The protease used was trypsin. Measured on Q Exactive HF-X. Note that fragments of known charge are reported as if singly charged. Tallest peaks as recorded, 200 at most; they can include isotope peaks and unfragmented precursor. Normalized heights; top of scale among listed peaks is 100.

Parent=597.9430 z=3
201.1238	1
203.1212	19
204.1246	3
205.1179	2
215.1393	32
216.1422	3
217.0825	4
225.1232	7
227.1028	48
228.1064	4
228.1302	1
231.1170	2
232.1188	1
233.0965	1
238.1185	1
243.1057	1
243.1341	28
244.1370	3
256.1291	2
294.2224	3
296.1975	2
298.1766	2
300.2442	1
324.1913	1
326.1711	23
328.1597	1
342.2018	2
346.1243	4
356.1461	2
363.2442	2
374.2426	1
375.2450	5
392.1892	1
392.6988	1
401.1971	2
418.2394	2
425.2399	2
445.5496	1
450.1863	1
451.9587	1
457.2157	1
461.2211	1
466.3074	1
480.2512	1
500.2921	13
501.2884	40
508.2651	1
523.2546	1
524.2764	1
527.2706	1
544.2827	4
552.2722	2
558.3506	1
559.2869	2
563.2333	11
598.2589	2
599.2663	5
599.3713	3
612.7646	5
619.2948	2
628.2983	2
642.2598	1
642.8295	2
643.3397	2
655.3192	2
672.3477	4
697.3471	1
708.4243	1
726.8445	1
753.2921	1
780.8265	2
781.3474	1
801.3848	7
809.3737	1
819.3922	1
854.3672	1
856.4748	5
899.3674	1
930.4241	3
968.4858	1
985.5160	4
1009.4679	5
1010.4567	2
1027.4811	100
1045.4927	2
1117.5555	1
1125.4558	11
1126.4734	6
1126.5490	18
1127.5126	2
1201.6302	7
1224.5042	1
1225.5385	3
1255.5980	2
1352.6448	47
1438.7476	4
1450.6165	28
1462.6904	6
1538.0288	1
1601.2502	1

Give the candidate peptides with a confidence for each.
ELVPEVPEEQGS[+79.9663]KDR
Reliability: very strong, 99%

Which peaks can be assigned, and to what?
y9-H3PO4 (1027.4811), int PE (227.1028), y12-H3PO4 (1352.6448), a2 (215.1393), b2 (243.1341), y12 (1450.6165), int VPE (326.1711), y10-H3PO4 (1126.5490), y9++ (563.2333), y9 (1125.4558), y7-H3PO4 (801.3848), b2-H2O (225.1232), y10++ (612.7646), int PE isotope (228.1064), y5-H3PO4 (544.2827), y6-H3PO4 (672.3477), b2 isotope (244.1370), y8-H3PO4 (930.4241), a2 isotope (216.1422), y7-H3PO4++ (401.1971), int PEE (356.1461), b3 (342.2018), y3 (418.2394), int VPEV (425.2399), y11-H3PO4++ (628.2983), y11-H3PO4 (1255.5980), b3-H2O (324.1913), y7++ (450.1863), y6-NH3 (753.2921), y5 (642.2598), y7 (899.3674)

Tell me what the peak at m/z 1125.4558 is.
m/z 1125.4558 = y9; the last 9 residues (PEEQGSKDR), charge 1+.

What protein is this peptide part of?
Microtubule-associated protein 1A (MAP1A, P78559), residues 594 to 608.

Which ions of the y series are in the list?
y3, y5, y7, y9, y10 and y12.

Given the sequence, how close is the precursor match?
Theory gives m/z 597.9435; the error is then -0.9 ppm.